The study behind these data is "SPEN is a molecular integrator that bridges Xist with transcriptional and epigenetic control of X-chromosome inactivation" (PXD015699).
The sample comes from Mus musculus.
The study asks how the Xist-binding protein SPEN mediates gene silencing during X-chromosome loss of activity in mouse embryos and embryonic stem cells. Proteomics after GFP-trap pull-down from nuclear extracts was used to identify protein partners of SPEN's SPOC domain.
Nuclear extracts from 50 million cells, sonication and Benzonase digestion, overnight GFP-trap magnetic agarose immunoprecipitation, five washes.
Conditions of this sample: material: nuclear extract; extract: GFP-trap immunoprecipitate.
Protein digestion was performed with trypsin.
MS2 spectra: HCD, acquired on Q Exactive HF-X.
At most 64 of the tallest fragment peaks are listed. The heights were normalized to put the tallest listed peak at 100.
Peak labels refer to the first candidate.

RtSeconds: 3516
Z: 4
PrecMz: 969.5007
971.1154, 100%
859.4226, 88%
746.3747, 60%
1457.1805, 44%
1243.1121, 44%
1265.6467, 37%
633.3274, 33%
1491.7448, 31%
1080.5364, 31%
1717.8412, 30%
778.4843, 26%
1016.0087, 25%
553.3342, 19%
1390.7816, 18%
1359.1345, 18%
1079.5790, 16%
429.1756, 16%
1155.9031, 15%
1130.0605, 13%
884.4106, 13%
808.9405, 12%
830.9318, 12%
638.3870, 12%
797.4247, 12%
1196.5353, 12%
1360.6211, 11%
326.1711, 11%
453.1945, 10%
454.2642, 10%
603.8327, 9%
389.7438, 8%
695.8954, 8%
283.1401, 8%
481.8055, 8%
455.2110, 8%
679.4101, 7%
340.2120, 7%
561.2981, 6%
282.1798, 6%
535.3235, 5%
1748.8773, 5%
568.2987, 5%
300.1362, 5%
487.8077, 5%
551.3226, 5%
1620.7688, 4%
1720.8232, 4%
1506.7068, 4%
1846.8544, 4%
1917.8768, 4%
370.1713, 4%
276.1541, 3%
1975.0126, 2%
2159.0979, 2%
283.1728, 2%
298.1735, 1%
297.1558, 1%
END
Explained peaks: 276.1541 y2, 282.1798 b3, 300.1362 int PVC, 326.1711 int PVE, 453.1945 int EPEP, 454.2642 int KPVE, 455.2110 int EPEV, 481.8055 b9 2+, 551.3226 int PKPVE, 553.3342 int PVEKV, 561.2981 y4, 568.2987 int PEVEL, 633.3274 y10 2+, 679.4101 int PKPVEK, 695.8954 b13 2+, 746.3747 y12 2+, 797.4247 y6, 808.9405 b15 2+, 859.4226 y14 2+, 1016.0087 y17 2+, 1079.5790 b20 2+, 1080.5364 y18 2+, 1130.0605 y19 2+, 1155.9031 y30 3+, 1243.1121 y21 2+, 1265.6467 y10, 1359.1345 y23 2+, 1390.7816 b13, 1457.1805 y25 2+, 1491.7448 y12, 1506.7068 y26 2+, 1620.7688 y13, 1717.8412 y14, 1846.8544 y15
Proposed peptide: ALPKPVEKVPVCEPEVELAEPEPEPELEHVREEK - secure
Precursor mass error: +0.7 ppm
Explained intensity: 71%
Backbone bonds with an ion: 17 of 33
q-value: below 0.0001
Protein match: G2/mitotic-specific cyclin-B1 (Ccnb1, P24860)
Position in protein: 78-111
Protein's organism: Mus musculus
Residues whose order the peaks leave open: A1-P3, P5-K8, P10-V11, C12-E13, P14-E15, L18-A19, P23-E24, P25-E28, H29-V30, R31-E32, E33-K34